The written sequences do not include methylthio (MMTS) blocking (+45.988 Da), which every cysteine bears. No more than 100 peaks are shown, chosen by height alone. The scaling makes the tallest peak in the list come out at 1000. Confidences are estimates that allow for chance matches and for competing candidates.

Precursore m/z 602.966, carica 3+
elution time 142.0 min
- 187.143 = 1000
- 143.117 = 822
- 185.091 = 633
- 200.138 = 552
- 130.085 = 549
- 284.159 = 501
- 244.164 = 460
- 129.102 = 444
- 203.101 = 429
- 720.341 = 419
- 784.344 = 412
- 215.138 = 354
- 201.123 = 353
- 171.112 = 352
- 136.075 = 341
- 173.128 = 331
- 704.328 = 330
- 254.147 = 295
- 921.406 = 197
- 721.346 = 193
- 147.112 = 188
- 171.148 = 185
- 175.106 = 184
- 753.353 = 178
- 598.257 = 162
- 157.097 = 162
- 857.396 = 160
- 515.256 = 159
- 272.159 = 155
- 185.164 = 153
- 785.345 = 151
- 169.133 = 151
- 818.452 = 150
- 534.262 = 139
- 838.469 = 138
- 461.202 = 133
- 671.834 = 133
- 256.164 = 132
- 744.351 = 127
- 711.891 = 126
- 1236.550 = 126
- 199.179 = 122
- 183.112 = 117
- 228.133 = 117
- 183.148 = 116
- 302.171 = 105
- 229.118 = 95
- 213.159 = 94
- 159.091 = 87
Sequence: TTVVGLSDLHWFM[+15.9949]ER (good, 90%)
Modifications: oxidation on M13
Explained intensity: 34%
Bonds covered: 6 of 14
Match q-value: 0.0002
Protein match: Protein MSN5 (MSN5, P52918)
Measured neutral mass: 1805.876 Da
Order taken from the database: V4-L6, S7-L9, F12-R15
Ion assignments:
| m/z | ion |
|---|---|
| 159.091 | imm. W |
| 175.106 | a2 |
| 185.091 | b2-H2O |
| 203.101 | b2 |
| 256.164 | internal VVG |
| 284.159 | b3-H2O |
| 302.171 | b3 |
| 461.202 | y6²⁺ |
| 534.262 | y4-CH4SO |
| 598.257 | y4 |
| 720.341 | y5-CH4SO |
| 721.346 | y5-CH4SO 13C |
| 744.351 | y12-H2O²⁺ |
| 753.353 | y12²⁺ |
| 784.344 | y5 |
| 785.345 | y5 13C |
| 857.396 | y6-CH4SO |
| 921.406 | y6 |
| 1236.550 | y9 |

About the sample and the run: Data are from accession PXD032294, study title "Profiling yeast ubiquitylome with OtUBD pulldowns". Sample from Saccharomyces cerevisiae. Conditions of this sample: material: whole cell lysate, affinity pulldown eluate; medium: YPD; time: mid-exponential phase. The protease here was trypsin. The peptides were measured on Q Exactive.